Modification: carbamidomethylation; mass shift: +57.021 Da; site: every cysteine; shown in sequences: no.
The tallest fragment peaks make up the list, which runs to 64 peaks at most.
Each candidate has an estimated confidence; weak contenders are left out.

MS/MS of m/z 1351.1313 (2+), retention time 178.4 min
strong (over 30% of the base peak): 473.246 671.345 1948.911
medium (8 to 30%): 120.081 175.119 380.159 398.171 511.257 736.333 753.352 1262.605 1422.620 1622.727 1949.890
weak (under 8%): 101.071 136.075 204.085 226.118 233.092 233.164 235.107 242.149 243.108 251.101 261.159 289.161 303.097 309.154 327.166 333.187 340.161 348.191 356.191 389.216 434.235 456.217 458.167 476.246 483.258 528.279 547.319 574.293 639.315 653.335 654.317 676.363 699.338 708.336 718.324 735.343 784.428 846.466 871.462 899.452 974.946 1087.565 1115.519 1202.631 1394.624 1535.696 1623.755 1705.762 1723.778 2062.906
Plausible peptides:
  YSFLQNPQTSLCFS(+27.99)ESIPTPSNR [50%]
  YSFLQNPQTSLCFSES(+27.99)IPTPSNR [35%]
Localization is not certain.
Measured neutral mass: 2700.248 Da
Fragment assignments (best match): immonium Q at 101.071 | immonium F at 120.081 | immonium Y at 136.075 | y1 at 175.119 | PQ internal at 226.118 | b2-H2O at 233.092 | FL-CO internal at 233.164 | SF internal at 235.107 | LQ internal at 242.149 | QN internal at 243.108 | b2 at 251.101 | FL internal at 261.159 | y2 at 289.161 | PQT-H2O internal at 309.154 | PQT internal at 327.166 | QNP internal at 340.161 | SFL internal at 348.191 | LQN internal at 356.191 | b3-H2O at 380.159 | FLQ internal at 389.216 | b3 at 398.171 | y4-NH3 at 456.217 | y4 at 473.246 | SFLQ internal at 476.246 | a4 at 483.258 | b4 at 511.257 | y5 at 574.293 | b5 at 639.315 | y6-H2O at 653.335 | y6-NH3 at 654.317 | y6 at 671.345 | b6-H2O at 735.343 | b6-NH3 at 736.333 | b6 at 753.352 | y7 at 784.428 | y8 at 871.462 | y17²⁺ at 974.946 | y10 at 1115.519 | y11 at 1262.605 | y12 at 1422.620 | y13 at 1535.696 | y14 at 1622.727 | y15-H2O at 1705.762 | y15 at 1723.778 | y17 at 1948.911

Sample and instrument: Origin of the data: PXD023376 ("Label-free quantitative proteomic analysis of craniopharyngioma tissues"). The sample derives from Homo sapiens. Sample details: material: tumor tissue; clinical group: adamantinomatous craniopharyngioma. Peptides were produced with trypsin as the protease. Fragmentation was carried out by HCD, with Q Exactive Plus as the instrument.